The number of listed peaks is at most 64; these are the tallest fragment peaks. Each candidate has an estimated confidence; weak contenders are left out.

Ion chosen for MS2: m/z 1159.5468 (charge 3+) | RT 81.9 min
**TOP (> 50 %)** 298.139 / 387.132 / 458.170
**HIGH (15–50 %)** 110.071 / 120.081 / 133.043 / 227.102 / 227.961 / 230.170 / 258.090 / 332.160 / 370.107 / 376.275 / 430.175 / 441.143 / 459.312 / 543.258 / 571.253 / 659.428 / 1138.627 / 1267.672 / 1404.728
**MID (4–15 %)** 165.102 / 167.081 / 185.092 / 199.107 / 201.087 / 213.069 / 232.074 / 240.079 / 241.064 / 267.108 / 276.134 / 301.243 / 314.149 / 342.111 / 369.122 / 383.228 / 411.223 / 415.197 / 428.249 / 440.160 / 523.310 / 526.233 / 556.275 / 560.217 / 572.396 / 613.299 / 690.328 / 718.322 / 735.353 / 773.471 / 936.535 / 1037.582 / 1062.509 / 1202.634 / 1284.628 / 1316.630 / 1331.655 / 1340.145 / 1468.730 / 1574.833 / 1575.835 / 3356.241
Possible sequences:
1) C[+57.0215]PEALFQPSFLGMEAC[+57.0215]GIHETTYNSIM[+15.9949]K[+229.1629] (prob. 0.90)
Mods: carbamidomethylation on C1, carbamidomethylation on C16, oxidation on M27 and a TMT 6/10/11-plex tag on K28; Chemical formula: C149[13C]4H235N36[15N]O47S4; Mass error: +1.8 ppm; Explained intensity: 71%; Bond coverage: 9 of 27; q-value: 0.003; Taxon: Drosophila melanogaster; Neutral mass: 3475.619 Da; Order not fixed by the main ion series: C1-P2, Q7-I18, H19-E20, T21-I26
Ions assigned: 387.132: b3; 458.170: b4; 298.139: int. PEA; 258.090: b2; 571.253: b5; 230.170: cleaved tag; 120.081: immonium F; 543.258: a5; 459.312: y2-CH4SO; 376.275: y1; 1404.728: y10-CH4SO; 133.043: a1; 430.175: a4; 1138.627: y8-CH4SO; 1267.672: y9-CH4SO; 659.428: y4-CH4SO; 110.071: immonium H; 332.160: int. PSF; 773.471: y5-CH4SO; 314.149: int. PSF-H2O; 411.223: int. PEAL; 936.535: y6-CH4SO; 1037.582: y7-CH4SO; 440.160: b4-H2O; 523.310: y2; 1575.835: y12-CH4SO M+1; 718.322: b6; 572.396: y3-CH4SO; 1468.730: y10; 369.122: b3-H2O; 1202.634: y8; 240.079: b2-H2O; 1574.833: y12-CH4SO; 690.328: a6

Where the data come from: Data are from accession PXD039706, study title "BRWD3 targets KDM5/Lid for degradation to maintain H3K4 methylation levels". Species sampled: Drosophila melanogaster. Conditions of this sample: material: embryos; time: 18-24 h after egg laying; extract: anti-HA immunoprecipitation; mixed conditions: BRWD3-HA IP and Oregon-R control IP, 3 replicates each. The protease here was trypsin. Instrument and fragmentation method: Orbitrap Fusion, HCD.